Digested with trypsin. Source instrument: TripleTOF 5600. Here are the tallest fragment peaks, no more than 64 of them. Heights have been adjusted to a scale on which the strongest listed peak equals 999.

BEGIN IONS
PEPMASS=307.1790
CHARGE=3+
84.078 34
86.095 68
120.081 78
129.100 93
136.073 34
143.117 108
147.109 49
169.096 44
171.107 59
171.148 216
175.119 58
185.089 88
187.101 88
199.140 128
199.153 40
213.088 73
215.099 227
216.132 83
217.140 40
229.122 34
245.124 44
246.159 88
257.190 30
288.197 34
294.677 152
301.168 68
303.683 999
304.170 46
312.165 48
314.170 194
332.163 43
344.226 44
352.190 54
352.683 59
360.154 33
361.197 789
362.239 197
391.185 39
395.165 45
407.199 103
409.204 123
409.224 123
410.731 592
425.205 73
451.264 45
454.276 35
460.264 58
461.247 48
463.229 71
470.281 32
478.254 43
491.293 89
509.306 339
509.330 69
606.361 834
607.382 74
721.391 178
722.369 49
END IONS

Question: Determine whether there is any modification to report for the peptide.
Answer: No modification to report.

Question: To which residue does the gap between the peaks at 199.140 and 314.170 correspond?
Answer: The observed gap, 115.030, agrees with the residue mass of aspartate (D), 115.027.

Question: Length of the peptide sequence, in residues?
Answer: It contains 8 residues.

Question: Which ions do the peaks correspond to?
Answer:
  120.081 imm(F)
  171.148 a2+
  199.140 b2+
  213.088 internal DP
  216.132 internal SK
  294.677 y5-H2O++
  303.683 y5++
  314.170 b3+
  344.226 y3-H2O+
  352.190 y6-H2O++
  352.683 y6-NH3++
  360.154 internal DPF
  361.197 y6++
  362.239 y3+
  410.731 y7++
  460.264 precursor++
  491.293 y4-H2O+
  509.306 y4+
  606.361 y5+
  721.391 y6+

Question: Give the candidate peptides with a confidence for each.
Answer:
- VVDPFSKK	secure, 99%

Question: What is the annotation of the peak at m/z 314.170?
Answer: mz=314.170; ion=b3+; description=the first 3 residues (VVD), charge 1+

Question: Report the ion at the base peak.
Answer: The identity of the m/z 303.683 peak is y5++: the last 5 residues (PFSKK), charge 2+.

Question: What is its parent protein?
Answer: Small ribosomal subunit protein eS1 (RPS3A, P61247), residues 21 to 28.